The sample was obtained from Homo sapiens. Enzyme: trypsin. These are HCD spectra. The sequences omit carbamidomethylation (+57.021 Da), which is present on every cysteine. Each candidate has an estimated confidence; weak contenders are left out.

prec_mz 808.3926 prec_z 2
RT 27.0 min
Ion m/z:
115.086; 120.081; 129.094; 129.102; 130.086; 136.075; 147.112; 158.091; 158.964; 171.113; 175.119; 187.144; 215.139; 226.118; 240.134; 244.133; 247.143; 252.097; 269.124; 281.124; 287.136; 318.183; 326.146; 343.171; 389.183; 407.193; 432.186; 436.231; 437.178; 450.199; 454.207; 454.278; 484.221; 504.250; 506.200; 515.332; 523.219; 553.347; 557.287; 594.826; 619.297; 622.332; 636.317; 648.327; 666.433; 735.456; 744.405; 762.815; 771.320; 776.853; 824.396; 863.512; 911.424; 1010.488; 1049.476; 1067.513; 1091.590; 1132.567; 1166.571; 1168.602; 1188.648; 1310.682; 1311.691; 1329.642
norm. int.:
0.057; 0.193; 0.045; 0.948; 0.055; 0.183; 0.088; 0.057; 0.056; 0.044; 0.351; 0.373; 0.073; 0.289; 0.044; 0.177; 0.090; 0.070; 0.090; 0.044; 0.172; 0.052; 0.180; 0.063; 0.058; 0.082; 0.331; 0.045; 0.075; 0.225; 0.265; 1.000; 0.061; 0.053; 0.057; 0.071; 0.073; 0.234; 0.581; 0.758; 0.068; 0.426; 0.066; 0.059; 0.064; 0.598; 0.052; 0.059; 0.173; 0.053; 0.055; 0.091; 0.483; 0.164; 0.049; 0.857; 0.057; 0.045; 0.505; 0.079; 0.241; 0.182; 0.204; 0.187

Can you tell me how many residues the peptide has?
The peptide has 15 residues.

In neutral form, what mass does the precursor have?
Subtract 1.00728 from the m/z and multiply the result by 2: 1614.771 Da.

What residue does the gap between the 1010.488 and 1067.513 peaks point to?
The peaks are 57.025 apart, matching glycine (G) with residue mass 57.021.

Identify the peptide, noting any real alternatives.
(+43.01)-DKYVGVSSDSVGGFR
Reliability: 99%

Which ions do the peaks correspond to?
120.081 immonium F, 136.075 immonium Y, 158.091 y1-17, 175.119 y1, 269.124 b2-18, 287.136 b2, 432.186 b3-18, 436.231 y4, 450.199 b3, 619.297 b12^2+, 622.332 y6, 824.396 y8, 911.424 y9, 1010.488 y10, 1067.513 y11, 1166.571 y12, 1329.642 y13

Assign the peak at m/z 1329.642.
The ion observed at m/z 1329.642 is y13. It represents the last 13 residues (YVGVSSDSVGGFR), charge 1+.

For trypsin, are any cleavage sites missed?
1 missed: after K2.